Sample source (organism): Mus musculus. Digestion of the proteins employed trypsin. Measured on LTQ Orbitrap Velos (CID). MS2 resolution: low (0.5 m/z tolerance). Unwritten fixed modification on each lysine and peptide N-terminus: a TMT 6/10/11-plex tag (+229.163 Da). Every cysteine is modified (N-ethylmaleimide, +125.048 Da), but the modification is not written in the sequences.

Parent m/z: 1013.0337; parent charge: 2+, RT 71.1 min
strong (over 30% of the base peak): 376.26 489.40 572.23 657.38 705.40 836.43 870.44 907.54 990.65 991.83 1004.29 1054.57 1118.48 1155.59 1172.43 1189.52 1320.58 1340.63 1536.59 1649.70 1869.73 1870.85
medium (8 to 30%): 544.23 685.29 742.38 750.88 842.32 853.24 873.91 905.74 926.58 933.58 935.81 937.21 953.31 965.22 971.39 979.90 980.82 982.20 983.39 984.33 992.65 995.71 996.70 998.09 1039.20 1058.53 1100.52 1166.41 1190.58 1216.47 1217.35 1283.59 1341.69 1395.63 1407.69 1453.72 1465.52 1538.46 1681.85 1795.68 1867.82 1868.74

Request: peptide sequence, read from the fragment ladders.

Precursor m/z 1013.0337 at 2+ works out to 2024.053 Da neutral mass.

The y series goes from the C-terminus, and its starting value is water plus a proton (19.018):
y1 376.26: +357.24 = K(+229.16)
y2 489.40: +113.14 = L/I
y4 705.40: +216.00 = possibly D + T, or E + S
y5 836.43: +131.03 = M
y6 907.54: +71.11 = A
y7 1054.57: +147.03 = F
y8 1155.59: +101.02 = T
y9 1283.59: +128.00 = Q
y10 1340.63: +57.04 = G
y11 1453.72: +113.09 = L/I
y12 1681.85: +228.13 = C(+125.05)
Mass difference, last y ion to MH+: 343.21 = N with the terminal +229.16

b series read N-terminus first; origin at a proton (1.007):
b2 572.23: +571.22 = possibly C(+125.05) + N, or R + W, after taking off the terminal +229.16
b3 685.29: +113.06 = L/I
b4 742.38: +57.09 = G
b5 870.44: +128.06 = Q
b6 971.39: +100.95 = T
b7 1118.48: +147.09 = F
b8 1189.52: +71.04 = A
b9 1320.58: +131.06 = M
b10 1407.69: +87.11 = S
b11 1536.59: +128.90 = E
b12 1649.70: +113.11 = L/I
From the last b ion up to MH+ less water: 357.35 = K(+229.16)

Match = NCIGQTFAMSEIK, mass (calc.) = 2024.048 Da. Note that the steps do not separate L from I.

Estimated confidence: firm
Peak assignments:
376.26	y1
489.40	y2
705.40	y4
836.43	y5
907.54	y6
1054.57	y7
1155.59	y8
1283.59	y9
1340.63	y10
1453.72	y11
1681.85	y12
572.23	b2
685.29	b3
742.38	b4
870.44	b5
971.39	b6
1118.48	b7
1189.52	b8
1320.58	b9
1407.69	b10
1536.59	b11
1649.70	b12
853.24	b5-NH3
1100.52	b7-H2O
544.23	a2
657.38	a3
842.32	a5
1004.29	precursor-H2O 2+
1190.58	b8 M+1
1341.69	y10 M+1